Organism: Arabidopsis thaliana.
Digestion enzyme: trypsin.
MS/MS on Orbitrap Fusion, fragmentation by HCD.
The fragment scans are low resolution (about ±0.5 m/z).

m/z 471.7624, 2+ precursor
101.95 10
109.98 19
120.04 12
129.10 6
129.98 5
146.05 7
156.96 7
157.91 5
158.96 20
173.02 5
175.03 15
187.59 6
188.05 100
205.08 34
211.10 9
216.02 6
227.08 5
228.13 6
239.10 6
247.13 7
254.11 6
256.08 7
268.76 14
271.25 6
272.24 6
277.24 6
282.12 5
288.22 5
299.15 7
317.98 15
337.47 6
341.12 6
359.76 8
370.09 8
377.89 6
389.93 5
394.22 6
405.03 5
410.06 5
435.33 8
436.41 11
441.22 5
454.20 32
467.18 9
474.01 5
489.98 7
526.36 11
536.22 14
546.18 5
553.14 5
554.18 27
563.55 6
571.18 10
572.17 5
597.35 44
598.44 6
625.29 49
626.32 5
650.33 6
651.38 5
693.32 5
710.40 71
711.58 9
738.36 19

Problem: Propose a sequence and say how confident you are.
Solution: RVPNSALW (prob. 98%)

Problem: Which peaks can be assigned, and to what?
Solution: 129.10 (a1) | 158.96 (immonium W) | 188.05 (y1-NH3) | 205.08 (y1) | 228.13 (a2) | 239.10 (b2-NH3) | 256.08 (b2) | 317.98 (y2) | 467.18 (b4) | 536.22 (b5-H2O) | 554.18 (b5) | 625.29 (b6) | 626.32 (b6 iso1) | 710.40 (a7) | 738.36 (b7)

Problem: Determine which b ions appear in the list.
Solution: b2, b4, b5, b6 and b7.

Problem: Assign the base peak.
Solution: The peak at m/z 188.05 comes from y1-NH3, that is, the last residue (W), charge 1+ after loss of ammonia.